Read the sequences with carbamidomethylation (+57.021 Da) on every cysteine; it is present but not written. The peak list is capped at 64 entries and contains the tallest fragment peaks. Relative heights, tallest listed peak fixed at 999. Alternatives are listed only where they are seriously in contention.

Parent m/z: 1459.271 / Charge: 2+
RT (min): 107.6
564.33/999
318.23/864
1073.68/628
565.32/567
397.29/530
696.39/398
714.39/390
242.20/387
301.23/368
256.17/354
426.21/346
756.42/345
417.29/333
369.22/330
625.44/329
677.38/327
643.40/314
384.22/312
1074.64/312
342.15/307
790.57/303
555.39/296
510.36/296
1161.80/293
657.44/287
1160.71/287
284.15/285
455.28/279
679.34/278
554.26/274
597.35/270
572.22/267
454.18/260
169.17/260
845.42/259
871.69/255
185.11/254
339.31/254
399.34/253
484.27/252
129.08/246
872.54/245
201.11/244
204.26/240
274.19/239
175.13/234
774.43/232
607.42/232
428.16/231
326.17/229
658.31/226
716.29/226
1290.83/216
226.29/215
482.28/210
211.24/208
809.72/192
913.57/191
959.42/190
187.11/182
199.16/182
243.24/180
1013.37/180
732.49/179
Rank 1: ALAAGASTAMLGSLLAGTAESPGELIFVNGK
Confidence: 99%
Other contenders: n/a
Modified residues: none; Molecular formula: C128H213N33O42S; Intensity explained: 43%; Bond coverage: 15 of 30; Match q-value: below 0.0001; Source protein: Inosine-5'-monophosphate dehydrogenase (guaB, I7G4D6); Taxon: Mycolicibacterium smegmatis; Neutral mass: 2916.527 Da; Stretches of unproven order: A1-L2, A4-G5, S7-T8, L11-E20, P22-E24, G30-K31
Fragment matches: [(204.26, "y2"), (318.23, "y3"), (417.29, "y4"), (564.33, "y5"), (677.38, "y6"), (790.57, "y7"), (1073.68, "y10"), (1160.71, "y11"), (185.11, "b2"), (256.17, "b3"), (384.22, "b5"), (455.28, "b6"), (643.40, "b8"), (714.39, "b9"), (845.42, "b10"), (129.08, "y1-18"), (187.11, "y2-17"), (301.23, "y3-17"), (399.34, "y4-18"), (625.44, "b8-18"), (696.39, "b9-18"), (1074.64, "y10 iso1")]

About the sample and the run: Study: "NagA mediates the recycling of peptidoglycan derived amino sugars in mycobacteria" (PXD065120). This sample is of Mycolicibacterium smegmatis origin. Recorded for this sample: material: whole cells; medium: Middlebrook 7H9; time: mid-exponential phase (OD600 0.8); genotype: wild type. The peptides come from proteins digested with trypsin. Note that the instrument was Orbitrap Fusion. Fragment tolerance: 0.5 m/z.